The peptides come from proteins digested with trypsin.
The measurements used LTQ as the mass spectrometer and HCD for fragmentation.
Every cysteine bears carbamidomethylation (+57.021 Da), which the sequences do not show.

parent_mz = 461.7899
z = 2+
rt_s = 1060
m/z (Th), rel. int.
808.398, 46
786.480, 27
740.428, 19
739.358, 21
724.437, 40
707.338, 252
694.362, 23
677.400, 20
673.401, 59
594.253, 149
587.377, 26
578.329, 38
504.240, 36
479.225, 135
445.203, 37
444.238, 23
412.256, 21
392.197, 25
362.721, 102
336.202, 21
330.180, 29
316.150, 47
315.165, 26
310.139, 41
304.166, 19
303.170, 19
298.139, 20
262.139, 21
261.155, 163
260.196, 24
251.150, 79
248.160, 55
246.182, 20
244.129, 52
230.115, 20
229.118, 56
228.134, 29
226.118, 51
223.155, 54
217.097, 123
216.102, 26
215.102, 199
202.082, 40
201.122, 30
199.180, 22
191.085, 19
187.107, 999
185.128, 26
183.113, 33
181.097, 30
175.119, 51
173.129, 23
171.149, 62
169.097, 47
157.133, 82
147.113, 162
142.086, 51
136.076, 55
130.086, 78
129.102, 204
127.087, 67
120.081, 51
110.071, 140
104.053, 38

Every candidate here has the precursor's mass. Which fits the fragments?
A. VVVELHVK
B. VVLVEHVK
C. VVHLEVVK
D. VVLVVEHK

(C)

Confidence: near certain
Fragment matches:
imm(H) 110.07
y_1-H2O 129.10
y_1-NH3 130.09
y_1 147.11
a_2 171.15
y_2 246.18
b_3 336.20
y_6(2+) 362.72
y_7(2+) 412.26
b_5 578.33
y_5 587.38
b_6 677.40
y_6 724.44